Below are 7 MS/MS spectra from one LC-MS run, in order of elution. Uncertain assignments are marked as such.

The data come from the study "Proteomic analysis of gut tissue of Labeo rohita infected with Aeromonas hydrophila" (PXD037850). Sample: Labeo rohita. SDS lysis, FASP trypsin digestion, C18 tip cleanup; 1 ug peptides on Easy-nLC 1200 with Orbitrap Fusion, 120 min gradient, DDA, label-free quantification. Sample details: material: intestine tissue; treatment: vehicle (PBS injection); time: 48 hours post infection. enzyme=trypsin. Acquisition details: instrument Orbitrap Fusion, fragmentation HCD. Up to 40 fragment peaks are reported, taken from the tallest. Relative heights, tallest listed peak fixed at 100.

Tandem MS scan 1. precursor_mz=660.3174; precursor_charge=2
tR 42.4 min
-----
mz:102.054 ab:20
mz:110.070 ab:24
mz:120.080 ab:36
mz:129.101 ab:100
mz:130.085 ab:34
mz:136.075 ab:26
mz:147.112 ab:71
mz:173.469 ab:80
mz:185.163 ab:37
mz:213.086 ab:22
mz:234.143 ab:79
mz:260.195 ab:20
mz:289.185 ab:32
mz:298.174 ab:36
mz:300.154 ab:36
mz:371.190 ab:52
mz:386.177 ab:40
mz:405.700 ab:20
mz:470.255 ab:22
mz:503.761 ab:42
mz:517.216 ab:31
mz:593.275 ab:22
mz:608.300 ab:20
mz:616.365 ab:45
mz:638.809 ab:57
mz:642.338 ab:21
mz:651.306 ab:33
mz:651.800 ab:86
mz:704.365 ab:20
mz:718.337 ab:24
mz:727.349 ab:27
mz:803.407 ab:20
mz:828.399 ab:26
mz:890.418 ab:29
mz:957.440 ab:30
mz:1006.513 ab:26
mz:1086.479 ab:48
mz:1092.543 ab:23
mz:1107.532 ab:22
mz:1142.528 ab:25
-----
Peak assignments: 147.112 -> y1 +K, 234.143 -> y2 +S, 593.275 -> y5 +TEE, 803.407 -> y7 +PL, 386.177 -> b3 +[Carbamyl]-RAD, 517.216 -> b4 +M, 727.349 -> b6 +PL, 828.399 -> b7 +T, 957.440 -> b8 +E, 1086.479 -> b9 +E, 129.101 -> y1-H2O, 130.085 -> y1-NH3, 405.700 -> b7-H2O(2+), 651.306 -> precursor-H2O(2+), 651.800 -> precursor-NH3(2+), 102.054 -> immonium E
Sequences that fit: {"[Carbamyl]-RADMPLTEESK": 0.65}

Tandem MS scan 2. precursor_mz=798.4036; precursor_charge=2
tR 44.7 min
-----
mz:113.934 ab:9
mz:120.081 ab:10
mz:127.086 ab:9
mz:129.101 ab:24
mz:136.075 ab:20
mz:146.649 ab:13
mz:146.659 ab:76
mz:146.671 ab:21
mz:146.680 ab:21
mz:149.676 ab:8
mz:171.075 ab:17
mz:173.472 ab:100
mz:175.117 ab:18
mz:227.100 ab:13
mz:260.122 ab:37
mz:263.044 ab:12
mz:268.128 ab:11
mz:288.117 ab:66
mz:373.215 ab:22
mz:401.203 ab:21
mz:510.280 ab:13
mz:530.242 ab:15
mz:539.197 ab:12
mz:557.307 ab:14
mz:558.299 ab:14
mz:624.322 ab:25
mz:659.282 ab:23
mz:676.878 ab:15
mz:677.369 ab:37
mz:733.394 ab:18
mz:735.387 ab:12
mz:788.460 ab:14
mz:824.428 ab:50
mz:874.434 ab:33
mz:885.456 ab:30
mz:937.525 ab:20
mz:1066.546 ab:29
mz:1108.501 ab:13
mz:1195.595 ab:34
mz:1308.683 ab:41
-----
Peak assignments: 175.117 -> y1 +R, 373.215 -> y3 +PT, 510.280 -> y4 +H, 624.322 -> y5 +N, 824.428 -> y7 +TV, 937.525 -> y8 +I, 1066.546 -> y9 +E, 1195.595 -> y10 +E, 1308.683 -> y11 +L, 288.117 -> b2 +[Carbamidomethyl]-TE, 401.203 -> b3 +L, 530.242 -> b4 +E, 659.282 -> b5 +E, 260.122 -> a2
Sequences that fit: {"[Carbamidomethyl]-TELEEITVNHPTR": 0.50, "TE[Carbamidomethyl]LEEITVNHPTR": 0.20}
The peaks do not settle the modification site.

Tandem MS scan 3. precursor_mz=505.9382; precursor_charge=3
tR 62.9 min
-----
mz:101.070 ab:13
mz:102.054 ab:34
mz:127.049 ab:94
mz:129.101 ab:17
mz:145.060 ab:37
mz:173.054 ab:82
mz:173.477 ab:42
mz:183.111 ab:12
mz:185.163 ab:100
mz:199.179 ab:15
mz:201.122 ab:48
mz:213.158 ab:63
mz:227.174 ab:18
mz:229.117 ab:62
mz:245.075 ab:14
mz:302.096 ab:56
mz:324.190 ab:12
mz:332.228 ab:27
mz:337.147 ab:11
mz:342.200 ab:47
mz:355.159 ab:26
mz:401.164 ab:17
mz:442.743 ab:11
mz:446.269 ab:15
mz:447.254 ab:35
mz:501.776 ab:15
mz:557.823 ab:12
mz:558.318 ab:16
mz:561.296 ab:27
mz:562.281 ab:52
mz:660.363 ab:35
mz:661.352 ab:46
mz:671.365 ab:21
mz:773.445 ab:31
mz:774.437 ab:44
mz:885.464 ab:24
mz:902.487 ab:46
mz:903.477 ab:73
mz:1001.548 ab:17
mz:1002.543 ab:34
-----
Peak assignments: 332.228 -> y3 +GKK, 447.254 -> y4 +N[Deamidated], 562.281 -> y5 +D, 661.352 -> y6 +V, 774.437 -> y7 +L, 903.477 -> y8 +E, 1002.543 -> y9 +V, 501.776 -> y9(2+), 558.318 -> y10(2+) +L, 173.054 -> b2 +GD, 302.096 -> b3 +E, 401.164 -> b4 +V, 129.101 -> y1-H2O, 885.464 -> y8-H2O, 145.060 -> a2, 324.190 -> internal EVL-H2O, 342.200 -> internal EVL, 102.054 -> immonium E
Sequences that fit: {"GDEVLVELVDN[Deamidated]GKK": 0.90}
Mods: deamidation on N11
Monoisotopic mass: 1514.7828 Da
Order not fixed by the main ion series: G1-D2, G12-K14

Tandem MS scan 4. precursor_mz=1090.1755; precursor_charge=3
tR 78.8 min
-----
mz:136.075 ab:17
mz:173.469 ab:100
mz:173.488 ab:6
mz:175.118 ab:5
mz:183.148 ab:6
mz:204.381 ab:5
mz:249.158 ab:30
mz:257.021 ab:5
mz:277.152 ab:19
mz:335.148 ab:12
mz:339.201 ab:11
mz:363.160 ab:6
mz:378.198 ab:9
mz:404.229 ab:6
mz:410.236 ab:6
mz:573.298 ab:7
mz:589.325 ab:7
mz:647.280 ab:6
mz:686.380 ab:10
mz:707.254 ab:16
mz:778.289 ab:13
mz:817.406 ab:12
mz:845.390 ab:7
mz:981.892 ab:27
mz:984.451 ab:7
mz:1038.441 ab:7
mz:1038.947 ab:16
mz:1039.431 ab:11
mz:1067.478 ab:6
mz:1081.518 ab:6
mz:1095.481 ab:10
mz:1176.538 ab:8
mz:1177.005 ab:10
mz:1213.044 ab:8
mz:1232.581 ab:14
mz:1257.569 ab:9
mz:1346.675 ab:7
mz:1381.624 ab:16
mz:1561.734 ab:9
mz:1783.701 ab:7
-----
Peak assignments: 175.118 -> y1 +R, 335.148 -> y2 +C[Carbamidomethyl], 707.254 -> y5 +PC[Carbamidomethyl]D, 778.289 -> y6 +A, 981.892 -> y17(2+), 1038.441 -> y18(2+) +I, 1176.538 -> y20(2+) +YI, 277.152 -> b2 +YI, 378.198 -> b3 +T, 249.158 -> a2, 339.201 -> internal PIQ, 410.236 -> internal PIQA, 573.298 -> internal PIQAY, 686.380 -> internal PIQAYI, 136.075 -> immonium Y, 1038.947 -> y18(2+) isotope
Sequences that fit: {"YITEPIQAYIIPSGDAHQSEYIAPC[Carbamidomethyl]DC[Carbamidomethyl]R selected as M+1": 0.80, "YITEPIQ[Deamidated]AYIIPSGDAHQSEYIAPC[Carbamidomethyl]DC[Carbamidomethyl]R": 0.05}
Deamidation and a 13C precursor both add about 1 Da.

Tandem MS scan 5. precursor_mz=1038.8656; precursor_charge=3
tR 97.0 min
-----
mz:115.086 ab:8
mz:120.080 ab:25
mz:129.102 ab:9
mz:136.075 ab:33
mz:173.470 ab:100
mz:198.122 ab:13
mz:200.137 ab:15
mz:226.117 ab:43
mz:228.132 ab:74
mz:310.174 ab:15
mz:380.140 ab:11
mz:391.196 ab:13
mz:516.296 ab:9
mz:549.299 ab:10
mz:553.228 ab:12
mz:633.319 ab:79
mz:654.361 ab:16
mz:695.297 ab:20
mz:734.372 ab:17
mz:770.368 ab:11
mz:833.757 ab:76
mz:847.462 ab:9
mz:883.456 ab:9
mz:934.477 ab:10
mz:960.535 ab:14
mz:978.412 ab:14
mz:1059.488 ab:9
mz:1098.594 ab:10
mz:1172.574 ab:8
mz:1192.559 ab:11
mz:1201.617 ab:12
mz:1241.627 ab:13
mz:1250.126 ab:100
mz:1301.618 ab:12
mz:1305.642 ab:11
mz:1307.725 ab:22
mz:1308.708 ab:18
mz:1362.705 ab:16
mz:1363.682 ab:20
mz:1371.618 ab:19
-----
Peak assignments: 310.174 -> y2 +YK, 633.319 -> y5 +PPE, 734.372 -> y6 +T, 847.462 -> y7 +L, 960.535 -> y8 +L, 549.299 -> y9(2+) +H, 1307.725 -> y11 +PI, 654.361 -> y11(2+), 1201.617 -> y22(2+), 1250.126 -> y23(2+) +P, 1362.705 -> y25(2+) +PQ, 228.132 -> b2 +[Carbamyl]-AL, 391.196 -> b3 +Y, 1241.627 -> b23(2+), 129.102 -> y1-H2O, 1305.642 -> y24-NH3(2+), 200.137 -> a2, 198.122 -> internal PQ-CO, 226.117 -> internal PQ, 136.075 -> immonium Y
Sequences that fit: {"[Carbamyl]-ALYPQPPNEDAAPADLTPIHLLTPPEYK": 0.35}

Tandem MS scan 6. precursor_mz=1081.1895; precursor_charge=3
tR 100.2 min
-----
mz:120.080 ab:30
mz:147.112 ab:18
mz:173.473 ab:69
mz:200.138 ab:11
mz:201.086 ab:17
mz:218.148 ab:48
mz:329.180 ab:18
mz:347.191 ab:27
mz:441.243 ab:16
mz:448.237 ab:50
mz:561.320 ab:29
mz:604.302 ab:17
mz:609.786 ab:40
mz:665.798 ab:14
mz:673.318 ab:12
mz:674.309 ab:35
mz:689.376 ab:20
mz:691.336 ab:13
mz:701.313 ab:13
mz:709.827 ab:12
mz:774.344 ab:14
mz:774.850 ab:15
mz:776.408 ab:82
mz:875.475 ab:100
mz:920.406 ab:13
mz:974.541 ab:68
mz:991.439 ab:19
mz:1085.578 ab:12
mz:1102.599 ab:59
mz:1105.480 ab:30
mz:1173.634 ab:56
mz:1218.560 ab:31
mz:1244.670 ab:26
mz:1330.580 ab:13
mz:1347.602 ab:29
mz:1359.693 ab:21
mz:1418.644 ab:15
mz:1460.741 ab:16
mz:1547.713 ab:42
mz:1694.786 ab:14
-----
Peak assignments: 147.112 -> y1 +K, 218.148 -> y2 +A, 347.191 -> y3 +E, 448.237 -> y4 +T, 561.320 -> y5 +I, 689.376 -> y6 +Q, 776.408 -> y7 +S, 875.475 -> y8 +V, 974.541 -> y9 +V, 1102.599 -> y10 +Q, 1173.634 -> y11 +A, 1244.670 -> y12 +A, 1359.693 -> y13 +D, 1460.741 -> y14 +T, 441.243 -> b5, 604.302 -> b6 +Y, 691.336 -> b7 +S, 920.406 -> b9 +NN[Deamidated], 991.439 -> b10 +A, 1105.480 -> b11 +N, 1218.560 -> b12 +L, 1347.602 -> b13 +E, 1418.644 -> b14 +A, 200.138 -> y2-H2O, 329.180 -> y3-H2O, 1085.578 -> y10-NH3, 673.318 -> b7-H2O, 674.309 -> b7-NH3, 1330.580 -> b13-NH3, 201.086 -> internal EA, 120.080 -> immonium F
Sequences that fit: {"VGVGQYSNN[Deamidated]ANLEAEFSTDAAQVVSQITEAK": 0.65, "VGVGQYSN[Deamidated]NANLEAEFSTDAAQVVSQITEAK": 0.35}
The peaks do not settle the modification site.

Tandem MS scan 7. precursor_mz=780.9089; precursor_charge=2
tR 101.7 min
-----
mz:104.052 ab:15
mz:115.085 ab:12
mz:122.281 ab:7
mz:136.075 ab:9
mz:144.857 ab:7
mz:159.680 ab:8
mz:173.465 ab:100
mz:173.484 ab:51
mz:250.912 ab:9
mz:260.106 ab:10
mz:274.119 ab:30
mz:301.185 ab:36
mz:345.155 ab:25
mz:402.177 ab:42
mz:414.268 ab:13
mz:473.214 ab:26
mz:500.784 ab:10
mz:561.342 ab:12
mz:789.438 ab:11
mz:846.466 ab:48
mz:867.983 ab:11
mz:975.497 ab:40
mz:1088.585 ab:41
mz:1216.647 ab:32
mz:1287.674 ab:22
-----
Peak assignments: 301.185 -> y3 +GPK, 414.268 -> y4 +I, 561.342 -> y5 +F, 789.438 -> y7 +DL, 846.466 -> y8 +G, 975.497 -> y9 +E, 1088.585 -> y10 +L, 1216.647 -> y12 +GA, 1287.674 -> y13 +A, 274.119 -> b2 +[Carbamyl]-VM, 345.155 -> b3 +A, 402.177 -> b4 +G, 473.214 -> b5 +A, 115.085 -> a1, 260.106 -> internal MAG, 104.052 -> immonium M
Sequences that fit: {"[Carbamyl]-VMAGALEGDLFIGPK": 0.85}
Mods: carbamylation on the N-terminus
Monoisotopic mass: 1559.8018 Da
Order not fixed by the main ion series: V1-M2, D9-L10, G13-K15